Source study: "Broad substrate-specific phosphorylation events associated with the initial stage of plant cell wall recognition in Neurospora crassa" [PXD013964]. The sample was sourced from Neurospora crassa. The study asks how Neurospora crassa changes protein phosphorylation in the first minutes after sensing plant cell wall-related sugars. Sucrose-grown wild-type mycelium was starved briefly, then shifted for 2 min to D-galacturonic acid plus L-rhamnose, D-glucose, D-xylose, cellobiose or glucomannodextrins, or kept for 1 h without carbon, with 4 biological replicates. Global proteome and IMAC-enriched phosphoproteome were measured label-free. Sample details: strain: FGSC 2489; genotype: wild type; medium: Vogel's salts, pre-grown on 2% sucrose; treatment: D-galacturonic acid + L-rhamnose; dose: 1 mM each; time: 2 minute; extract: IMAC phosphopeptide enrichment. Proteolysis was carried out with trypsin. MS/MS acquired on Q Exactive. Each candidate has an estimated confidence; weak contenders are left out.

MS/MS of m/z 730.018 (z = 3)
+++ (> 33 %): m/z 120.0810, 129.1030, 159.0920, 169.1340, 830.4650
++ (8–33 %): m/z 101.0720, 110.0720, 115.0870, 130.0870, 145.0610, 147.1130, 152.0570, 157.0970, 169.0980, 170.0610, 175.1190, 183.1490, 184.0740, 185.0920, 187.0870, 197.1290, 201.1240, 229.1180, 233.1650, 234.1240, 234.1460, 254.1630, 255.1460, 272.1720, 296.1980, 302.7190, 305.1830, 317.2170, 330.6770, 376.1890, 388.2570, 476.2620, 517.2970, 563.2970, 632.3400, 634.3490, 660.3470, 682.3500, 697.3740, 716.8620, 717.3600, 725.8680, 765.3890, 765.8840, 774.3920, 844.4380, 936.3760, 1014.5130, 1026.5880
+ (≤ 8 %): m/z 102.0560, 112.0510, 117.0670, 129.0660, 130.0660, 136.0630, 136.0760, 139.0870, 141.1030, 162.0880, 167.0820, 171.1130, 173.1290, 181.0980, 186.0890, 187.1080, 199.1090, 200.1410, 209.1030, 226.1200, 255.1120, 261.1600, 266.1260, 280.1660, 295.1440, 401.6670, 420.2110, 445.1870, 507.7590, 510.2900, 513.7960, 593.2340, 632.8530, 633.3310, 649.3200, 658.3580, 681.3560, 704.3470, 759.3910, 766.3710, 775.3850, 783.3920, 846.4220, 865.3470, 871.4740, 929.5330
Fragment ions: 147.1130: y1 +K, 317.2170: y3 +GL, 388.2570: y4 +A, 517.2970: y5 +E, 830.4650: y8 +VVD, 929.5330: y9 +V, 1026.5880: y10 +P, 513.7960: y10^2, 145.0610: b2 +SG, 129.1030: y1-H2O, 130.0870: y1-NH3, 255.1120: b3-H2O, 865.3470: b8-H3PO4, 936.3760: b9-H3PO4, 117.0670: a2, 101.0720: imm(Q), 102.0560: imm(E), 110.0720: imm(H)
Match: SGQS(ph)EEHQAKPVVVDEAGLK
Assignment confidence: medium, 75%
Runners-up: S(ph)GQSEEHQAKPVVVDEAGLK (very low, 25%)
The peaks do not settle the modification site.
Source protein: alpha-galactosidase (NCU05136, Q1K5A3)